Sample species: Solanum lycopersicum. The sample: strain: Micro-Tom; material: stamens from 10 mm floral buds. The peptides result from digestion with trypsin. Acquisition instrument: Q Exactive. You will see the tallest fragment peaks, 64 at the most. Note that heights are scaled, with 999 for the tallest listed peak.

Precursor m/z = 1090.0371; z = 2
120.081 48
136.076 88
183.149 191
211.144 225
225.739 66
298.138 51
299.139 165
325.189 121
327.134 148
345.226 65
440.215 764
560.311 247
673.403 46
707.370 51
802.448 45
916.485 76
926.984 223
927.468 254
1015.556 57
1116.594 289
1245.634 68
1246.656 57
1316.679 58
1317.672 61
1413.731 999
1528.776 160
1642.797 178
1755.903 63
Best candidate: YYPLNDPAETVNEIGASIGR 99%
Theoretical neutral mass: 2178.0593 Da
Error: +0.2 ppm
Intensity explained: 91%
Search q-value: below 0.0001
Order not fixed by the main ion series: G15-S17, I18-R20
Peak annotations:
imm Y	136.08
internal-PL-CO	183.15
internal-PL	211.14
internal-PAE	298.14
a2	299.14
internal-PLN	325.19
b2	327.13
y3	345.23
internal-PLND	440.22
y6	560.31
y7	673.40
y14++	707.37
y8	802.45
y9	916.49
y18++	926.98
y10	1015.56
y11	1116.59
y12	1245.63
y13	1316.68
y13 isotope	1317.67
y14	1413.73
y15	1528.78
y16	1642.80
y17	1755.90